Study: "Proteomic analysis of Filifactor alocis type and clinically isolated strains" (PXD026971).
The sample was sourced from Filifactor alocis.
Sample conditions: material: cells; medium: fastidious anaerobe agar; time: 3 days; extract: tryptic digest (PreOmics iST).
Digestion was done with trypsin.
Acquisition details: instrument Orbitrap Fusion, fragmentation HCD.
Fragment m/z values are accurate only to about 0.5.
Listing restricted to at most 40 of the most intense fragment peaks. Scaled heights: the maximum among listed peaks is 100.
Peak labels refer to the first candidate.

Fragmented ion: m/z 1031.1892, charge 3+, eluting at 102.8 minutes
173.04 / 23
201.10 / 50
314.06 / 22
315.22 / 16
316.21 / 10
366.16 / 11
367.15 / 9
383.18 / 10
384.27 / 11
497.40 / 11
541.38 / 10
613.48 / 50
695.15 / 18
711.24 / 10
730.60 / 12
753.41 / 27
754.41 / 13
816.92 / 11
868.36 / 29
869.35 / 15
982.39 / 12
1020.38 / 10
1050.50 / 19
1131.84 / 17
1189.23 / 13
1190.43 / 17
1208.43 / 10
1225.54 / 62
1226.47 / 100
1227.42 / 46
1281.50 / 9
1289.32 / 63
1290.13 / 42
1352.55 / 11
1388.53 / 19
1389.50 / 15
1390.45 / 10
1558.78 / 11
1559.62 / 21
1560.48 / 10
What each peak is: y8 982.39 | y10 1226.47 | y10++ 613.48 | y13 1559.62 | y19++ 1050.50 | y20++ 1131.84 | y23++ 1289.32 | b2 201.10 | b3 314.06 | b11 1190.43 | b25++ 1352.55 | y10-H2O 1208.43 | b4-H2O 383.18 | a2 173.04 | y10 isotope 1227.42 | y13 isotope 1560.48
Peptide candidates: {"SLISNPGC(+57.02)YPTASALGLYPFIDN(+0.98)HLIEK": "65%", "none of these": "35%"}